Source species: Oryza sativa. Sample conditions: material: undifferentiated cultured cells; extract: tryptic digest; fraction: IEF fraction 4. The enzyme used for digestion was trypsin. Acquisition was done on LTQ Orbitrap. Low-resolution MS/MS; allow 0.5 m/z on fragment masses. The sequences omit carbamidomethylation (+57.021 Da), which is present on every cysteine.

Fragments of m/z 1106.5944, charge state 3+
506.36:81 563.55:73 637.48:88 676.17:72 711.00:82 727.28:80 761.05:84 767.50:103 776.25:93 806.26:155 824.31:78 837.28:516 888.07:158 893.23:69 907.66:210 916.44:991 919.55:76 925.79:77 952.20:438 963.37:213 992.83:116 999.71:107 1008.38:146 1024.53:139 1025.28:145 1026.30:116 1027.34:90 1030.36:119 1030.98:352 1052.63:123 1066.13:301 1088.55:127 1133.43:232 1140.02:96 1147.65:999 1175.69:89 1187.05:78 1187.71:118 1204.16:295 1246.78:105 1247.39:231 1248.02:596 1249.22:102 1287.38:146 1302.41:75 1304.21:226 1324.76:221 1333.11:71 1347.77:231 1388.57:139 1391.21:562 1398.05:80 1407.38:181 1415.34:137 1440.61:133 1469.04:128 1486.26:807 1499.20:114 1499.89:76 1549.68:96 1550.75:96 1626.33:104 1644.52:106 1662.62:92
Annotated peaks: 711.00 -> y14²⁺ or y22³⁺ | 727.28 -> y7 | 824.31 -> b8 | 837.28 -> y17²⁺ | 888.07 -> y18²⁺ | 907.66 -> y19-H2O²⁺ | 916.44 -> y19²⁺ | 952.20 -> y20²⁺ | 999.71 -> y21-H2O²⁺ | 1008.38 -> y21²⁺ | 1024.53 -> b10 | 1030.98 -> y31³⁺ | 1066.13 -> y22²⁺ | 1147.65 -> y23²⁺ | 1187.71 -> b11 | 1204.16 -> y24²⁺ | 1248.02 -> y25²⁺ | 1287.38 -> b26-H2O²⁺ | 1304.21 -> y26²⁺ | 1347.77 -> y27²⁺ | 1391.21 -> y28²⁺ | 1440.61 -> y29²⁺
Top hit: LNPLVSSLSLYDIAGTPGVAADVSHINAPAQVK (prob. 90%)
Modified residues: none
Chemical formula: C148H241N39O47
Precursor error: -1.6 ppm
Matched intensity: 56%
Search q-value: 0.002
Protein: Malate dehydrogenase (Os01g0649100, A2ZW04)
Taxon: Oryza sativa
Order taken from the database: L1-N2, P3-L4, P17-I26, N27-K33